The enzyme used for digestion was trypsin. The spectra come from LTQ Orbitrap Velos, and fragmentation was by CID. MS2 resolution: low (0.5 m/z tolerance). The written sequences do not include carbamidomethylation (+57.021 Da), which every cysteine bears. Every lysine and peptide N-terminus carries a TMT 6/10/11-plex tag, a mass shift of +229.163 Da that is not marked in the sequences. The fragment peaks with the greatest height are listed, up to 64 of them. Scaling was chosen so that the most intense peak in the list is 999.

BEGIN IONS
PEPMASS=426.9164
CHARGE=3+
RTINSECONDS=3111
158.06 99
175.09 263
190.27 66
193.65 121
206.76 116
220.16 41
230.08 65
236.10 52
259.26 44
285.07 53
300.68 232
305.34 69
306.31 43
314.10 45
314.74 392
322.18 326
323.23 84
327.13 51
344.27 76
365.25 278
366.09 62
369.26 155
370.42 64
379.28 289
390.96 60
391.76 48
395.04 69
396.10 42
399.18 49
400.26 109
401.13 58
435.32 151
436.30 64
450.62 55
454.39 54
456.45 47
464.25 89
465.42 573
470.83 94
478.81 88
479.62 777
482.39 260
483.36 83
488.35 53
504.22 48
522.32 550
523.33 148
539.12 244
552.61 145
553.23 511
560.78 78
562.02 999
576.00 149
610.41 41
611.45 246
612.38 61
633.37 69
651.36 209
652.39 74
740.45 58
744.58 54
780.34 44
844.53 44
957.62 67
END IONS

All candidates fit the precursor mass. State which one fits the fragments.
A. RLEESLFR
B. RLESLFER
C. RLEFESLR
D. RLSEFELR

Answer: A, RLEESLFR. Matching the b and y ions to the spectrum gives 14 for A, 8 for B, 8 for C and 5 for D.

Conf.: 99%
Peaks accounted for: y1-NH3 = 158.06, y1 = 175.09, b1²⁺ = 193.65, b3²⁺ = 314.74, y2 = 322.18, b4²⁺ = 379.28, y3 = 435.32, b6²⁺ = 479.62, b2-NH3 = 482.39, b2-NH3 13C = 483.36, y4 = 522.32, y4 13C = 523.33, b7²⁺ = 553.23, b3-H2O = 610.41, b3-NH3 = 611.45, b3-NH3 13C = 612.38, y5-H2O = 633.37, y5 = 651.36, y5 13C = 652.39, b4-NH3 = 740.45, y6 = 780.34, b5 = 844.53, b6 = 957.62